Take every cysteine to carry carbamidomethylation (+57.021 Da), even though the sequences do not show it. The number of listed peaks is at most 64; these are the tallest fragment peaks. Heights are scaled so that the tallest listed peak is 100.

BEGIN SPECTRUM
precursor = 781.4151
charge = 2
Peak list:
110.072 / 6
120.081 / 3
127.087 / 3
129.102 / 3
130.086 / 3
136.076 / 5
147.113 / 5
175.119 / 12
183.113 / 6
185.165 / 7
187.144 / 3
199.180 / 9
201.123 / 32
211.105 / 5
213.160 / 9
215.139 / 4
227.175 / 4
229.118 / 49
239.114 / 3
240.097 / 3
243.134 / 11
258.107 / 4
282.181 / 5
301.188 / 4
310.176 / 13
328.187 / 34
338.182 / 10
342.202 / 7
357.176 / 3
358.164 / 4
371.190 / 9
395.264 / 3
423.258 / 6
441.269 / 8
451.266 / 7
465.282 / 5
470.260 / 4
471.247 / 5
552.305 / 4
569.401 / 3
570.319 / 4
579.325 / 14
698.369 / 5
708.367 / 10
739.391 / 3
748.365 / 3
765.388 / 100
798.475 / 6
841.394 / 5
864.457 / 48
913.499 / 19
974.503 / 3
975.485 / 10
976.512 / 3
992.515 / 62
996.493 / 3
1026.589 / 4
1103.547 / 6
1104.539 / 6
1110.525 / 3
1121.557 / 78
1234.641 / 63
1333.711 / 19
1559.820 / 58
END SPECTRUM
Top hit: EVVLEQVGEQLYR
How sure: high
Modified residues: none; Precursor error: +0.6 ppm; Intensity explained: 78%; Source protein: Nicotinate phosphoribosyltransferase 1 (pncB1, Q9HUP4); Organism: Pseudomonas aeruginosa; Residues the ladder does not order: E1-V2
Explained peaks:
175.119	y1
338.182	y2
451.266	y3
579.325	y4
708.367	y5
765.388	y6
864.457	y7
992.515	y8
1121.557	y9
1234.641	y10
1333.711	y11
229.118	b2
328.187	b3
441.269	b4
698.369	b6
748.365	y6-NH3
974.503	y8-H2O
975.485	y8-NH3
1103.547	y9-H2O
1104.539	y9-NH3
211.105	b2-H2O
310.176	b3-H2O
423.258	b4-H2O
552.305	b5-H2O
201.123	a2
185.165	internal VL-CO
213.160	internal VL
215.139	internal LE-CO
240.097	internal EQ-H2O
243.134	internal LE
258.107	internal EQ
342.202	internal VLE
357.176	internal EQV
371.190	internal LEQ
470.260	internal VLEQ
136.076	imm(Y)

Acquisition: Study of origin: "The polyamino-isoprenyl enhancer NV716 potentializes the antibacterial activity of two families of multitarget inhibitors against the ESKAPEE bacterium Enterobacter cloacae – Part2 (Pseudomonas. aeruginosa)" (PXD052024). The sample comes from Pseudomonas aeruginosa BWHPSA046. Sample conditions: strain: PAO1; material: total cell lysate; extract: streptavidin enrichment of desthiobiotin-clicked proteins. The protein sample was treated with trypsin for digestion. Instrument for these spectra: Q Exactive Plus. Multiply charged fragments may be listed at their singly charged m/z, since the data were charge-deconvoluted.